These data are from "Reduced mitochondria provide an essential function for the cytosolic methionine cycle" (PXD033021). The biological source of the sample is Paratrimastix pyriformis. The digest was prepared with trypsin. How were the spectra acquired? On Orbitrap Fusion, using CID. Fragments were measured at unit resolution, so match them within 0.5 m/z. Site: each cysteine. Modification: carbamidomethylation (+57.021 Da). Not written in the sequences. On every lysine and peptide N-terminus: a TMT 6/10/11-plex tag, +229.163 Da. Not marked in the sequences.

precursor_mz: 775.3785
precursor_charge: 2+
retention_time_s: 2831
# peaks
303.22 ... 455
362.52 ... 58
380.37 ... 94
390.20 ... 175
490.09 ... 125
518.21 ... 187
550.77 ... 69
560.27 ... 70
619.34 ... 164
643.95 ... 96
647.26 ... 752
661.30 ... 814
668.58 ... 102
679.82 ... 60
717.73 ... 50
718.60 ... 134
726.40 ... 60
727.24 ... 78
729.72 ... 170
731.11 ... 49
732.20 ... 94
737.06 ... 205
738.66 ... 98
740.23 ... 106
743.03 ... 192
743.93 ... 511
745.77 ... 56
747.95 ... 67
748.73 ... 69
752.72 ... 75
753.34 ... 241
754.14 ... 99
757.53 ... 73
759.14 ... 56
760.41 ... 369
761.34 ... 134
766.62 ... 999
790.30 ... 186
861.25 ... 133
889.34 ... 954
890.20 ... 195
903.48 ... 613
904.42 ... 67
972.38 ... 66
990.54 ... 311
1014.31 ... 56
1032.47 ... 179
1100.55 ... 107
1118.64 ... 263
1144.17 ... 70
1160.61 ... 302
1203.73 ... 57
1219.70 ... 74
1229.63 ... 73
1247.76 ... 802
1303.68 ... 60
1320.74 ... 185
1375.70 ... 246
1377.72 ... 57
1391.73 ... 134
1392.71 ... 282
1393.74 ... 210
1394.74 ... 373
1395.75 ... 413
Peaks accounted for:
  303.22 y2 +QR
  560.27 y4 +QE
  661.30 y5 +T
  790.30 y6 +E
  903.48 y7 +L
  1032.47 y8 +E
  1160.61 y9 +Q
  390.20 b1 +C
  518.21 b2 +Q
  647.26 b3 +E
  760.41 b4 +L
  889.34 b5 +E
  990.54 b6 +T
  1118.64 b7 +Q
  1247.76 b8 +E
  1375.70 b9 +Q
  972.38 b6-H2O
  1100.55 b7-H2O
  1229.63 b8-H2O
  619.34 a3
  1219.70 a8
  766.62 parent-H2O 2+
  761.34 b4 isotope
  890.20 b5 isotope
  904.42 y7 isotope
Best match: CQELETQEQR - very strong
Mods: only the fixed ones
Monoisotopic mass: 1548.7405 Da
Cleavages seen: 9 of 9
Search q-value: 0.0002
Species: Paratrimastix pyriformis
Residues the ladder does not order: none